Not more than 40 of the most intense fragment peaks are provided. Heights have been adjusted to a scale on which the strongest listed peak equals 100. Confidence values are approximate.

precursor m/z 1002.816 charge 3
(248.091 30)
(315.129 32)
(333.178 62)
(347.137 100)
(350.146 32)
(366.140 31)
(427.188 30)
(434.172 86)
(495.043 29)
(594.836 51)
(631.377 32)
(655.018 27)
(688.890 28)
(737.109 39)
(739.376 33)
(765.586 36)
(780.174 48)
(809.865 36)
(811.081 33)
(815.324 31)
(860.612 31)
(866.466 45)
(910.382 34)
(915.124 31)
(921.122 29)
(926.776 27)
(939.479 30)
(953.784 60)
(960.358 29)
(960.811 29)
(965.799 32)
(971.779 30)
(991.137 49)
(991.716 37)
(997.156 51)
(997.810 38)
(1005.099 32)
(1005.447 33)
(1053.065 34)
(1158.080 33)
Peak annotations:
333.178 y(3) +GEK
631.377 y(6) +GKL
1158.080 y(24)(2+)
921.122 y(29)(3+)
347.137 b(3) +NMT
434.172 b(4) +S
997.156 prec-NH3(3+)
ID: NMTSSGNQVDQGGGSNVVSGIGETVGKLGEK (possible, 60%)
Neutral mass: 3005.426 Da

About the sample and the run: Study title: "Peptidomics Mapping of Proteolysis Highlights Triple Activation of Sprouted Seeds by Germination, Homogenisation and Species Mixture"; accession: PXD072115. Acquired on timsTOF Pro.